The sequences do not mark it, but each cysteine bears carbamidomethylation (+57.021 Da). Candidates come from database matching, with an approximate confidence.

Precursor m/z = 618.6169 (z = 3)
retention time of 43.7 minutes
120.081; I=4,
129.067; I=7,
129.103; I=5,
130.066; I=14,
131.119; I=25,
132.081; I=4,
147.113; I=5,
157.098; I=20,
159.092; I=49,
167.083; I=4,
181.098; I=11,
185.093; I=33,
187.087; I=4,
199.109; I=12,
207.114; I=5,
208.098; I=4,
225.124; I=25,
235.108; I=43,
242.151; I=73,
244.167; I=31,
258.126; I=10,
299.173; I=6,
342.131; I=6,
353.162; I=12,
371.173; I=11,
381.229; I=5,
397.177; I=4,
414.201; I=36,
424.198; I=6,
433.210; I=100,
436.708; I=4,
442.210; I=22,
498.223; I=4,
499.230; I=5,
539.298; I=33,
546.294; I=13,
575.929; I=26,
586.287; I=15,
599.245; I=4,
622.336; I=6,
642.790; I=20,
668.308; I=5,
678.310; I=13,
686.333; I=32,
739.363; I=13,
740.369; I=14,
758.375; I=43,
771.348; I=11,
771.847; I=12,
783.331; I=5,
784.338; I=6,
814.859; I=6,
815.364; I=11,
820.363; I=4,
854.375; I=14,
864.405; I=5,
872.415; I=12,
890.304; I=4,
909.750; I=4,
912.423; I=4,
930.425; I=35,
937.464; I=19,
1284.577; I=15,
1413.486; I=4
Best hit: GAPSWAPEDAWM[Oxidation]GTHPK - very high
PTMs: oxidation on M12; Chemical formula: C83H116N22O25S; Monoisotopic mass: 1852.8203 Da; Error: +4.6 ppm; Backbone bonds with an ion: 11 of 16; Source protein: tRNA-splicing endonuclease subunit Sen15 (TSEN15, Q8WW01); Location: 29-45; Neutral mass: 1852.829 Da; Residues whose order the peaks leave open: G1-A2, P7-A10, G13-T14
Peak annotations:
129.067	b2
129.103	y1-H2O
147.113	y1
159.092	imm(W)
244.167	y2
342.131	internal-PED
353.162	internal-PSW-H2O
371.173	internal-PSW
381.229	y3
436.708	y7++
442.210	internal-APSW
499.230	b5
539.298	y5
575.929	y15+++
622.336	y6-CH4SO
642.790	y11++
668.308	internal-PSWAPE
678.310	y12++
686.333	y6
771.348	y13++
771.847	y13++ iso1
814.859	y14++
815.364	y14++ iso1
854.375	b16++
872.415	y7
1284.577	y11

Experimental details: The analysed material came from Homo sapiens. Fragment ions were generated by HCD.